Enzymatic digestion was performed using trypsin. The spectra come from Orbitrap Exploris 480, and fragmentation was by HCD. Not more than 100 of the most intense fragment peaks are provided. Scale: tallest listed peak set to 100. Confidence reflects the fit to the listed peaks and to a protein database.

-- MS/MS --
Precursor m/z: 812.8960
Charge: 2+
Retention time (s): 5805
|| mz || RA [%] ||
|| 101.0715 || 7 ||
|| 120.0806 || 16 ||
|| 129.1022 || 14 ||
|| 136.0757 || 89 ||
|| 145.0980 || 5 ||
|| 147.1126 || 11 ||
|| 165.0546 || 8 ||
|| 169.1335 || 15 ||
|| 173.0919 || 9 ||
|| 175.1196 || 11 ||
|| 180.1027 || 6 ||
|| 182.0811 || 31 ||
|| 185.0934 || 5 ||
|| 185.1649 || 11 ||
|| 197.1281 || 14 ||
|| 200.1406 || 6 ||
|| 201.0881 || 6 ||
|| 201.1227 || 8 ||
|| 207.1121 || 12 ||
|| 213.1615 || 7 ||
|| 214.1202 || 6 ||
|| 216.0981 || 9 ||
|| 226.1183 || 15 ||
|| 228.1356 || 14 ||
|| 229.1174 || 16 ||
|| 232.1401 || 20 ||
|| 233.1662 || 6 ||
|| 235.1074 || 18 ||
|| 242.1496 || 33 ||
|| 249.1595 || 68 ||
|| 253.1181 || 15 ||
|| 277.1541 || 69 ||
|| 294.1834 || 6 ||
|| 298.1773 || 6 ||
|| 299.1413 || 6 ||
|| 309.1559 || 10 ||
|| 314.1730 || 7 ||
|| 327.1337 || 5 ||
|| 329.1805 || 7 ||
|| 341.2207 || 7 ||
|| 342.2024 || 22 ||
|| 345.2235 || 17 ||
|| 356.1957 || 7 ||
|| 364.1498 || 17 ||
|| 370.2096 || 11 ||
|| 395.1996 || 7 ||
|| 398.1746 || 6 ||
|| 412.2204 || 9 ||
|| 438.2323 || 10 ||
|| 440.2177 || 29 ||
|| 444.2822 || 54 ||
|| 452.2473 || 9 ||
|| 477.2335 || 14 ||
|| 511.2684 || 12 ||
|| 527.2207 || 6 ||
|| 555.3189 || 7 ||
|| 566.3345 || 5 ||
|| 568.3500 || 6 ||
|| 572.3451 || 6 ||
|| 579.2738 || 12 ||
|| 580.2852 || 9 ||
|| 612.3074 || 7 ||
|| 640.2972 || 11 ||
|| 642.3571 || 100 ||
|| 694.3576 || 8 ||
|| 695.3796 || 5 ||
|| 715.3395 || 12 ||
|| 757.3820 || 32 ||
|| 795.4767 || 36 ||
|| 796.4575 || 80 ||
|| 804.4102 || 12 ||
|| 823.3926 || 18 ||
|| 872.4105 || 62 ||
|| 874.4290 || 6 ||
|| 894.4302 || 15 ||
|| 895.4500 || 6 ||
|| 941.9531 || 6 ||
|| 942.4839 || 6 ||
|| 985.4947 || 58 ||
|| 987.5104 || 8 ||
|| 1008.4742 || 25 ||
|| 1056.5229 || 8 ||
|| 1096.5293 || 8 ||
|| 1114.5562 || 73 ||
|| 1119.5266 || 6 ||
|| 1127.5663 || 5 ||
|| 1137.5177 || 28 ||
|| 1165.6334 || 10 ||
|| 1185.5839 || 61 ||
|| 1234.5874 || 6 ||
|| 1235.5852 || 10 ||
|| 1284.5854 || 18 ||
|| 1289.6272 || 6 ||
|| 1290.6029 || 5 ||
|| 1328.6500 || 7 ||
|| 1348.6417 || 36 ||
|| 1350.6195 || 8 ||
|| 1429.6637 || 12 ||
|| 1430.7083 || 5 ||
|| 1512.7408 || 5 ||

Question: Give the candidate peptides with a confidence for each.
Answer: LYYAELDDPAEIGR
Conf.: 99%
Alternatives: nothing close

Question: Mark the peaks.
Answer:
136.0757  imm(Y)
173.0919  int(AE-CO)
175.1196  y1
201.0881  int(AE)
207.1121  int(YA-CO)
232.1401  y2
235.1074  int(YA)
249.1595  a2
277.1541  b2
299.1413  int(YY-CO)
314.1730  int(AEL)
327.1337  int(YY)
345.2235  y3
364.1498  int(YAE)
412.2204  a3
440.2177  b3
477.2335  int(YAEL)
640.2972  b5
642.3571  y6
757.3820  y7
872.4105  y8
985.4947  y9
1096.5293  y10-H2O
1185.5839  y11
1348.6417  y12
Probably co-isolated: IDLFENAENQSAFK, charge 2, m/z 813.39; its peaks: y1 147.1126, b2 229.1174, y2 294.1834, b3 342.2024, y4 452.2473, y7 823.3926, y8 894.4302, y9 1008.4742, y10 1137.5177, y11 1284.5854